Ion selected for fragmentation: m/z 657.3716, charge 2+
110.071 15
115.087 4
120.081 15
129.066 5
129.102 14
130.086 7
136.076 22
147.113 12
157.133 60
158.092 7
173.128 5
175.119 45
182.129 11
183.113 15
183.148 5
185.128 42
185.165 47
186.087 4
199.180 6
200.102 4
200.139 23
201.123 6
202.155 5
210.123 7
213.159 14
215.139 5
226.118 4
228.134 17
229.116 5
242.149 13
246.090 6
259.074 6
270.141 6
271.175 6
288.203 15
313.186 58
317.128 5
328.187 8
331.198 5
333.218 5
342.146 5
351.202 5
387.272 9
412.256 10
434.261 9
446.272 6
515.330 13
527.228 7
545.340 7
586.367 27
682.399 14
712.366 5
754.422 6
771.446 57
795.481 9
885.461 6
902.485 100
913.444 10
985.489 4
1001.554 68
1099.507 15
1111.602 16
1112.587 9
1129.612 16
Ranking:
1. ALQVMNAAQVLR 99%
Precursor neutral mass: 1312.729 Da
Matched peaks: 902.485: y8 | 1001.554: y9 | 157.133: a2 | 313.186: b3 | 771.446: y7 | 185.165: internal-VL-CO | 175.119: y1 | 185.128: b2 | 586.367: y5 | 200.139: internal-QV-CO | 228.134: internal-QV | 1129.612: y10 | 288.203: y2 | 213.159: internal-VL | 242.149: internal-LQ | 515.330: y4 | 412.256: b4 | 387.272: y3 | 1112.587: y10-NH3 | 158.092: y1-NH3 | 246.090: internal-MN | 754.422: y7-NH3 | 885.461: y8-NH3 | 271.175: y2-NH3 | 317.128: internal-MNA | 200.102: internal-AQ | 186.087: internal-NA

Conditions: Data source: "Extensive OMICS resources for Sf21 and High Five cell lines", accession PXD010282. Species in the dataset: Spodoptera frugiperda and Trichoplusia ni. Sample conditions: strain: Sf21; material: cells; extract: tryptic peptides, high pH reversed-phase prefractionated; method: MaxQuant Andromeda peak list, HCD FTMS. The sample was digested using trypsin. Where isotope peaks gave a fragment's charge, it was converted to its singly charged m/z.